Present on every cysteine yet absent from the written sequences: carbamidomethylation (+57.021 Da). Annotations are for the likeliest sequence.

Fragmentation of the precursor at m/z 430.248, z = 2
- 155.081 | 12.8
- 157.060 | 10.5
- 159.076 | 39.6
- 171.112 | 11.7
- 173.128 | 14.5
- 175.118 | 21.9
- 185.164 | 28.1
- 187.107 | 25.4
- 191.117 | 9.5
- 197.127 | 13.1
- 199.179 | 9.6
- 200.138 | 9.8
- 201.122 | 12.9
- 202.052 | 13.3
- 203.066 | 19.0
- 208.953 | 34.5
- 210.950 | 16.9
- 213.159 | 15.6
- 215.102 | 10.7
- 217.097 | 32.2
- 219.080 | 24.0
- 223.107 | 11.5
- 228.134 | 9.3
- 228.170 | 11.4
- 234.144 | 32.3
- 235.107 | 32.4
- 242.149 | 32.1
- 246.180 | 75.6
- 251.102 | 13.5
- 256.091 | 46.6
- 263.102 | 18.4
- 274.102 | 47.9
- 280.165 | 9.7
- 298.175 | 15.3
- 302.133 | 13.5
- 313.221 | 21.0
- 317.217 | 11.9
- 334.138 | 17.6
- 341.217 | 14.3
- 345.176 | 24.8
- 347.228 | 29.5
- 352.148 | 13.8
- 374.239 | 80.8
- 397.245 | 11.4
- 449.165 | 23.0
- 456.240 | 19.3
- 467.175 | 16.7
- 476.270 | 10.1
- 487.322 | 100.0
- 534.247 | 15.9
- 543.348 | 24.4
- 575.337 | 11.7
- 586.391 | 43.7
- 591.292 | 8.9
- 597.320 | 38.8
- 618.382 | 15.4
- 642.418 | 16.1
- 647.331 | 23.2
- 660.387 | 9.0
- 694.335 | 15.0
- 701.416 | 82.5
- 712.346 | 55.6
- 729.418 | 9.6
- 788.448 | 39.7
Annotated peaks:
ion	m/z
y2 +VK	246.180
y3 +A	317.217
y4 +G	374.239
y5 +I	487.322
y6 +V	586.391
y7 +D	701.416
y8 +S	788.448
b2 +AS	159.076
b3 +D	274.102
y2-18	228.170
b3-18	256.091
int GAV	228.134
int IGA	242.149
int SDV	302.133
int VIGA	341.217
Putative peptide: ASDVIGAVK
Assignment confidence: 99%
Competing matches: none
Modifications: none | Chemical formula: C37H66N10O13 | Calculated mass: 858.4811 Da | Share of listed intensity explained: 42% | Bond coverage: 7 of 8 | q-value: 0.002 | Neutral mass: 858.481 Da | Order taken from the database: V8-K9

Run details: Cleaved with trypsin. Instrument used: Q Exactive.